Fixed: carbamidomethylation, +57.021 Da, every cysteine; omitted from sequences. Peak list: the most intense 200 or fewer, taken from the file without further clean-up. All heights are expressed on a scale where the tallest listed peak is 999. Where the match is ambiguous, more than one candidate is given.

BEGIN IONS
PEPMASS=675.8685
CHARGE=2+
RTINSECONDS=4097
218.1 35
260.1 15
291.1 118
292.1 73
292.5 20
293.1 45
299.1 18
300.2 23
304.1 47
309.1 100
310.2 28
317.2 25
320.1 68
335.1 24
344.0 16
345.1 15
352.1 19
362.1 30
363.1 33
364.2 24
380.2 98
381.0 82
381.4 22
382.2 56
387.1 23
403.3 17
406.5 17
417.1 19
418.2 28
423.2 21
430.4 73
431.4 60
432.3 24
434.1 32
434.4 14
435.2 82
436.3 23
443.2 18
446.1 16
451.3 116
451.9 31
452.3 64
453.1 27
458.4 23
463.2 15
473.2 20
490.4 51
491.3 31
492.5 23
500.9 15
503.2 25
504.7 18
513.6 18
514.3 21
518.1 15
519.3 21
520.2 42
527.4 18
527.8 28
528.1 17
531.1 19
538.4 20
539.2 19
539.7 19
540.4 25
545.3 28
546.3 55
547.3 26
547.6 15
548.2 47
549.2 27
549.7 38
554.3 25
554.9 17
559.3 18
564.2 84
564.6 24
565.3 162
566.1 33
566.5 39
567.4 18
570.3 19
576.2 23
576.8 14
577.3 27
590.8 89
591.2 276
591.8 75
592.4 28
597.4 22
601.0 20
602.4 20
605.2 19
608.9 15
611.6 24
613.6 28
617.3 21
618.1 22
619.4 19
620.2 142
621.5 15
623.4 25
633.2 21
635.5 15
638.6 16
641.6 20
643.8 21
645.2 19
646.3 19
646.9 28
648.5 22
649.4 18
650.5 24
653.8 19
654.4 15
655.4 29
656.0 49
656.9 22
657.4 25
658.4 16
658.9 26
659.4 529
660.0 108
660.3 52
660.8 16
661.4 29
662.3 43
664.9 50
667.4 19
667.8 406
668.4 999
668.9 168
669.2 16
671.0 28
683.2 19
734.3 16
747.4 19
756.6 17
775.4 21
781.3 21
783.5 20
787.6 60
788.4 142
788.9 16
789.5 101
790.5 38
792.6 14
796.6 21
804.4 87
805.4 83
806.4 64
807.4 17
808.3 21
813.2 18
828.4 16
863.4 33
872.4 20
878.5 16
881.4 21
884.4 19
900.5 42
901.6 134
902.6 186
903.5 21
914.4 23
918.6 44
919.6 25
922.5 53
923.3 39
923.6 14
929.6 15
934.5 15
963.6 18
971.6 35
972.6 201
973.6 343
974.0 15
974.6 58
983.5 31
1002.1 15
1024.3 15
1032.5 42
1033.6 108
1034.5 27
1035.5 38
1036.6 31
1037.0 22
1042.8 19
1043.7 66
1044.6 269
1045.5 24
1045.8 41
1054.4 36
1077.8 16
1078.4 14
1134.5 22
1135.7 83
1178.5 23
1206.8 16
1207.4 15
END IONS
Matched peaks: 218.1 -> y2 | 317.2 -> y3 | 430.4 -> y4 | 545.3 -> y5 | 900.5 -> y8 | 971.6 -> y9 | 590.8 -> y11++ | 309.1 -> b3 | 380.2 -> b4 | 451.3 -> b5 | 564.2 -> b6 | 291.1 -> b3-H2O | 362.1 -> b4-H2O | 363.1 -> b4-NH3 | 434.1 -> b5-NH3 | 546.3 -> b6-H2O | 659.4 -> b7-H2O | 788.4 -> b8-H2O | 423.2 -> a5 | 667.8 -> precursor-NH3++
Putative peptide: GNHAAILEDIVAK [0.99]
Precursor error: -5.8 ppm
Explained intensity: 21%
From protein: ATP synthase subunit alpha (AB1Y20_004605, A0AB34IZR1)
Protein positions: 544-556
Taxon: Prymnesium parvum
Precursor neutral mass: 1349.722 Da

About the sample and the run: Taxon: Prymnesium parvum. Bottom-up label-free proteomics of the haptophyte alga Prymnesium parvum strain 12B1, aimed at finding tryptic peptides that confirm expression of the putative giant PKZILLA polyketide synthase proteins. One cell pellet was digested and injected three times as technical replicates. Experimental condition: strain: 12B1; material: lyophilized cell pellet; extract: tryptic peptides (urea/SDS lysate). Proteolysis was carried out with trypsin. Instrument: Orbitrap Fusion, CID. Low-resolution MS/MS; allow 0.5 m/z on fragment masses.